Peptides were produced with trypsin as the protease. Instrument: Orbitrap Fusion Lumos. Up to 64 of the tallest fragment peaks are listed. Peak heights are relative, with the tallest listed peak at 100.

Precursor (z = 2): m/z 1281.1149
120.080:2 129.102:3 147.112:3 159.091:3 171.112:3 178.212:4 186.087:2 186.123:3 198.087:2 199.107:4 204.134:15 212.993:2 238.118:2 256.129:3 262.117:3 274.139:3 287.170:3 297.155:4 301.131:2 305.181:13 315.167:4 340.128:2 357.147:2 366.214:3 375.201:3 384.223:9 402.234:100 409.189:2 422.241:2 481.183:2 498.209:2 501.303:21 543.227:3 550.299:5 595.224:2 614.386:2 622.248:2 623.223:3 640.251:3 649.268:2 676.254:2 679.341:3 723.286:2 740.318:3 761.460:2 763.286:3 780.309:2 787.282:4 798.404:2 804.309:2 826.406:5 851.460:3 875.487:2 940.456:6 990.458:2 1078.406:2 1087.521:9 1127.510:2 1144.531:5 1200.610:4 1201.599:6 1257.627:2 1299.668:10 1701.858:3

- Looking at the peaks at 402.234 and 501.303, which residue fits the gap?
  Observed 99.069, residue mass 99.068, matched to valine (V).

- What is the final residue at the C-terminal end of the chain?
  Lysine (K)

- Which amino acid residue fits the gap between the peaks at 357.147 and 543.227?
  Observed difference: 186.080. Matching residue: tryptophan (W). Residue mass: 186.079.

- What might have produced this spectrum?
  GQGNWNM[Oxidation]GPPGGLQEFNFIVPTGK - very strong, 99%

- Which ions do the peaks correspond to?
  120.080 → immonium F
129.102 → y1-H2O
147.112 → y1
159.091 → immonium W
171.112 → internal GL
186.087 → b2
186.123 → y2-H2O
199.107 → internal PT
204.134 → y2
238.118 → internal PTG-H2O
256.129 → internal PTG
262.117 → internal FN
287.170 → y3-H2O
301.131 → internal NW
305.181 → y3
340.128 → b4-NH3
357.147 → b4
375.201 → internal NFI
384.223 → y4-H2O
402.234 → y4
409.189 → internal FNF
422.241 → internal PPGGL
501.303 → y5
543.227 → b5
550.299 → internal PPGGLQ
614.386 → y6
640.251 → b6-NH3
761.460 → y7
787.282 → b7-NH3
804.309 → b7

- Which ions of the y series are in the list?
  y1, y2, y3, y4, y5, y6 and y7.